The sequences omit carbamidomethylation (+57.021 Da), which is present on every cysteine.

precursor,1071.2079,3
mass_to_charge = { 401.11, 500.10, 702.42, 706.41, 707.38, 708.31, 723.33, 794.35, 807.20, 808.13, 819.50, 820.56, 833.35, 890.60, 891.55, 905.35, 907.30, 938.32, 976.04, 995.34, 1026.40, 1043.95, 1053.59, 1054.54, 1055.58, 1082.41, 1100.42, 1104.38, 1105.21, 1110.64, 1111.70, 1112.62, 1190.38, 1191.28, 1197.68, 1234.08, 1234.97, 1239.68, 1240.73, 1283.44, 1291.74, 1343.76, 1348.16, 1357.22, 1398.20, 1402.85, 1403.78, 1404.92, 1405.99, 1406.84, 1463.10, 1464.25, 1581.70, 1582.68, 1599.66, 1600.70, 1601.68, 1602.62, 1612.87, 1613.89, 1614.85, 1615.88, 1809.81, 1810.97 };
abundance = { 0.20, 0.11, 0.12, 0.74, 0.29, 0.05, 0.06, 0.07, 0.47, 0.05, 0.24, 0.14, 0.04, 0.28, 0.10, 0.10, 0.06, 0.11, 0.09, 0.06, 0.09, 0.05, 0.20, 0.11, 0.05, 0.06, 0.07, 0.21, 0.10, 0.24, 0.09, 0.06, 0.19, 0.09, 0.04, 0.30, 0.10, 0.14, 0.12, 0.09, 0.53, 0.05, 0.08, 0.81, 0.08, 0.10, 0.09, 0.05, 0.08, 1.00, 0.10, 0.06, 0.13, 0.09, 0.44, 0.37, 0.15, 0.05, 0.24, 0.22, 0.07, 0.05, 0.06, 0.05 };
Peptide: (fo)-TTGIVMDSGDGVTHTVPIYEGYALPHAILR [tentative, 60%] or TT(fo)GIVMDSGDGVTHTVPIYEGYALPHAILR [doubtful, 15%] or T(fo)TGIVMDSGDGVTHTVPIYEGYALPHAILR [doubtful, 15%]
Matched peaks under the best match: y6 (706.41), y14²⁺ (807.20), b16 (1599.66), b16+i (1600.70), y23²⁺ (1234.08), y6+i (707.38), y8 (890.60), y10 (1110.64), y7 (819.50), y14 (1612.87), y14+i (1613.89), y20²⁺ (1104.38), b4 (401.11), y9 (1053.59), y22²⁺ (1190.38), y11 (1239.68), y7+i (820.56), b16-H2O (1581.70), y11+i (1240.73), y9+i (1054.54), y8+i (891.55), y27²⁺ or b28²⁺ (1463.10), y12 (1402.85), b18²⁺ (905.35), b16-H2O+i (1582.68), y12+i (1403.78), y18²⁺ (1026.40), y10+i (1111.70), b27²⁺ or y26²⁺ (1405.99), y25-NH3²⁺ or y25-H2O²⁺ (1348.16), b18 (1809.81), y16²⁺ (907.30), b18+i (1810.97), b8 (833.35)

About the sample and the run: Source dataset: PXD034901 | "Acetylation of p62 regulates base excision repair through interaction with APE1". The biological source of the sample is Homo sapiens. Cells expressing Flag-p62-K264Q lysed in NP40 buffer; Flag-M2 bead affinity purification; interacting proteins identified by LC-MS/MS on an LTQ Orbitrap Elite. Sample details: material: cells; genotype: Flag-p62 K264Q (acetylation-mimic) expression; treatment: pull-down bait Flag-p62-K264Q; extract: Flag-M2 affinity purification. Proteins were digested with trypsin. Peptides were fragmented with CID and the spectra were recorded on LTQ Orbitrap Elite. Fragments were measured at unit resolution, so match them within 0.5 m/z.